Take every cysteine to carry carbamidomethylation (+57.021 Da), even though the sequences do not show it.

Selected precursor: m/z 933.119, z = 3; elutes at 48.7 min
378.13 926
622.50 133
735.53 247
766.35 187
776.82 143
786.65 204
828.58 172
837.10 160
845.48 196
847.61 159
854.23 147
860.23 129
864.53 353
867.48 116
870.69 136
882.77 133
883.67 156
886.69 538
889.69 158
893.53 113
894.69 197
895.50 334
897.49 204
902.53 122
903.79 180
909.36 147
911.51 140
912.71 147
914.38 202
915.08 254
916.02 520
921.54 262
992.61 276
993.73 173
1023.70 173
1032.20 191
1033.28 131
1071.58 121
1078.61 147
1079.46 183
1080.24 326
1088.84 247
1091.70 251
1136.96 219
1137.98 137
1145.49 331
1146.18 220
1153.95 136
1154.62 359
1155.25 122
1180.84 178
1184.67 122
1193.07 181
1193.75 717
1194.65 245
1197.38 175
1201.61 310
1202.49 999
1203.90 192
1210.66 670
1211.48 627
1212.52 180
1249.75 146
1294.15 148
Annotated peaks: y4+ at 378.13; y6+ +MI at 622.50; y7+ +I at 735.53; y8+ +E at 864.53; y9+ +Q at 992.61; y10+ +V at 1091.70; y12+ +GT at 1249.75; b9+ at 893.53; b11+ +NA at 1078.61; b18++ at 854.23; b19++ +V at 903.79; b21++ +QE at 1032.20; b22++ +I at 1088.84; b24++ +MI at 1210.66; b24-H2O++ at 1201.61; y9+ M+1 at 993.73
Top candidate: GGPPGQFHDNANGGQNGTVQEIMIPAGK[Label:13C(6)] 0.90
Molecular formula: C112[13C]6H183N37O40S; Cleavages seen: 9 of 27; Protein's organism: Homo sapiens; Order not shown by the fragments: G1-D9, N10-A11, N12-N16, G17-T18, M23-I24, P25-K28

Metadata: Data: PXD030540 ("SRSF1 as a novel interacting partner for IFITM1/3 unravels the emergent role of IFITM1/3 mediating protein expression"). Biological source: Homo sapiens. Recorded for this sample: strain: SiHa; material: cell lysate streptavidin pull-down eluate; time: 24 h after transfection; extract: streptavidin affinity purification; silac mix: SBP-IFITM1 pull-down vs SBP-empty vector pull-down. Cleavage enzyme: trypsin. Fragment spectra were generated by CID and measured on LTQ Orbitrap Elite. Fragment m/z values are accurate only to about 0.5.